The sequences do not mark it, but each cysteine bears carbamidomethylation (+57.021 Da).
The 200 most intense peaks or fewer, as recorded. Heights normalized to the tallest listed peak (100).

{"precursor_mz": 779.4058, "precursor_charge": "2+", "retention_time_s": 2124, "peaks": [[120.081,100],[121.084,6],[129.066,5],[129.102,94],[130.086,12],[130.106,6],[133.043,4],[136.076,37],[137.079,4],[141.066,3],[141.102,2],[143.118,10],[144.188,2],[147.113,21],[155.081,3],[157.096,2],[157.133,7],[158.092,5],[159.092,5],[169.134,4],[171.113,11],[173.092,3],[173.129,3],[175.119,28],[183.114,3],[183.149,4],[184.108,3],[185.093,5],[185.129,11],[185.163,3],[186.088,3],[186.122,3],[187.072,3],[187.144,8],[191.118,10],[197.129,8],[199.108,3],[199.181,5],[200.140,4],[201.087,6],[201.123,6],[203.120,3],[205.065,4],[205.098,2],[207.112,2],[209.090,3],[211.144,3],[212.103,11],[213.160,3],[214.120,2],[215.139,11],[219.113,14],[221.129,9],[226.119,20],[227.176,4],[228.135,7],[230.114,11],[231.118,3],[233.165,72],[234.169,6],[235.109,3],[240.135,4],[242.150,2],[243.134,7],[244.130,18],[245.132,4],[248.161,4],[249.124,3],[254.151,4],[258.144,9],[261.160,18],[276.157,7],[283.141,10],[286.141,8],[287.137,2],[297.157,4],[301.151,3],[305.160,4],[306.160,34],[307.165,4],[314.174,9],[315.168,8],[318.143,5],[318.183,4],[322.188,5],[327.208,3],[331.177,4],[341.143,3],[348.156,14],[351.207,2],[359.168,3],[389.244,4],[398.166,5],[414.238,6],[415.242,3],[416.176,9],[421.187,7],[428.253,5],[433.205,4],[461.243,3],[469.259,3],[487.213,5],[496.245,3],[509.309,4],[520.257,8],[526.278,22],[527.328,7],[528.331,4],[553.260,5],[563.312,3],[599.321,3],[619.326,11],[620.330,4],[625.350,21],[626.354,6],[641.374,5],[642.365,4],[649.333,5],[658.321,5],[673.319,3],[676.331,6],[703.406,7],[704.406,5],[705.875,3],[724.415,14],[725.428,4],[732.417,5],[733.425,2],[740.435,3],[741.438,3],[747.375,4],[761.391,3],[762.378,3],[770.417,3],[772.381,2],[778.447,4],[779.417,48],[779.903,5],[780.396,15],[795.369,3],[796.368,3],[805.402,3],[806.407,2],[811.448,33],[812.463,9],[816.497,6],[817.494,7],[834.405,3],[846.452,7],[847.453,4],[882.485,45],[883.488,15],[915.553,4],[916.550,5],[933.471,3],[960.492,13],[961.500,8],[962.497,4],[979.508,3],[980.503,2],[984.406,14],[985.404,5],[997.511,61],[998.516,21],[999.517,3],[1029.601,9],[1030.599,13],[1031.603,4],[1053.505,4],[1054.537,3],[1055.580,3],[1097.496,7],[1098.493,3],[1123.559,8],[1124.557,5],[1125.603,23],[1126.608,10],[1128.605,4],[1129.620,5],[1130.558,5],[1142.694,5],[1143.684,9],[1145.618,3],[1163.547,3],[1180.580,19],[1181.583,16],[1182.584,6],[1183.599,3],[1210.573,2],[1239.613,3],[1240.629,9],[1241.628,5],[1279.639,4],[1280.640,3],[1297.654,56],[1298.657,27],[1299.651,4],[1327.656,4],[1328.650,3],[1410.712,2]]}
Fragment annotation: y1 +R = 175.119; y2 +F = 322.188; y3 +F = 469.259; y4 +G = 526.278; y5 +V = 625.350; y6 +V = 724.415; y7 +S = 811.448; y8 +A = 882.485; y9 +D = 997.511; y10 +K = 1125.603; y10^2 = 563.312; y11 +D = 1240.629; y12 +G = 1297.654; y12^2 = 649.333; y13^2 +I = 705.875; b2 +FI = 261.160; b3 +G = 318.183; b4 +D = 433.205; b6 +KD = 676.331; b7 +A = 747.375; b8 +S = 834.405; b9 +V = 933.471; y1-NH3 = 158.092; y2-NH3 = 305.160; y9-H2O = 979.508; y12-H2O = 1279.639; b6-H2O = 658.321; a2 = 233.165; a8 = 806.407; int(VG-CO) = 129.102; int(IG-CO) = 143.118; int(VG) = 157.096; int(IG) = 171.113; int(DA) = 187.072; int(GF) = 205.098; int(ASV-H2O) = 240.135; int(DK) = 244.130; int(ASV) = 258.144; int(IGD) = 286.141; int(GDK) = 301.151; int(KDA) = 315.168; int(IGDK) = 414.238; int(GDKD) = 416.176; imm(F) = 120.081; imm(F) 13C = 121.084; int(VG-CO) 13C = 130.106; a2 13C = 234.169; int(DK) 13C = 245.132; int(IGDK) 13C = 415.242; y5 13C = 626.354; y8 13C = 883.488; y9-H2O 13C = 980.503; y9 13C = 998.516; y9 13C2 = 999.517; y10 13C = 1126.608; y11 13C = 1241.628; y12-H2O 13C = 1280.640; y12 13C = 1298.657; y12 13C2 = 1299.651
Proposed peptides:
1) FIGDKDASVVGFFR (high)
Modified residues: none
Calculated monoisotopic mass: 1556.7987 Da
Precursor mass error: -1.1 ppm
Cleavages seen: 13 of 13
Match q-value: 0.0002
Protein match: Protein disulfide-isomerase A3 (PDIA3, Q8JG64)
Taxon: Gallus gallus

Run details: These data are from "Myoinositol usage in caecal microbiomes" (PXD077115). The specimen is from Gallus gallus. The sample: material: enrichment culture cell pellet from caecal digesta; treatment: 13C-labelled myo-inositol, 1 mM; dose: 1 mM; time: 8 hour incubation; medium: anaerobic minimal medium, 39 °C. Protease: trypsin. Fragmentation was carried out by HCD, with Q Exactive HF as the instrument.